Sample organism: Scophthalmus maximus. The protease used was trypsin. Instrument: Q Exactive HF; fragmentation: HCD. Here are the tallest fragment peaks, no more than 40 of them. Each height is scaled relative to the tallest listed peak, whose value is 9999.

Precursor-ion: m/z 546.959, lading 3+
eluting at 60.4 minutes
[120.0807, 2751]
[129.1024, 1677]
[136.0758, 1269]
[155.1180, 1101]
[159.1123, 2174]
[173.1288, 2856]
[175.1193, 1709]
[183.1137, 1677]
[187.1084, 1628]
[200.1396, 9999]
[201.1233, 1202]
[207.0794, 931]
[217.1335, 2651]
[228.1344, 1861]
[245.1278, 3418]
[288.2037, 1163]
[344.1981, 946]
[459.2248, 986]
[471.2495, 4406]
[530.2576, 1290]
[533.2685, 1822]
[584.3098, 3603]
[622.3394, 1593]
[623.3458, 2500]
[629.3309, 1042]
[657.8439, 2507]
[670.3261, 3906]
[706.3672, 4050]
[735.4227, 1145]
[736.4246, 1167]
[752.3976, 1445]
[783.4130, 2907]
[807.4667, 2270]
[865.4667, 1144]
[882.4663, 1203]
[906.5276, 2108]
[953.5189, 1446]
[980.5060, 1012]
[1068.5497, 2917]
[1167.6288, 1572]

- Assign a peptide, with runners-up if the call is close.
  NLPFVDAVIHETQR, very high, 99%

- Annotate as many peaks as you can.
  175.1193: y1, 533.2685: y4, 670.3261: y5, 783.4130: y6, 953.5189: y8, 1068.5497: y9, 584.3098: y10²⁺, 657.8439: y11²⁺, 706.3672: y12²⁺, 471.2495: y12³⁺, 228.1344: b2, 200.1396: a2, 217.1335: internal PF-CO, 245.1278: internal PF, 344.1981: internal PFV, 459.2248: internal PFVD, 530.2576: internal PFVDA, 629.3309: internal PFVDAV, 120.0807: imm F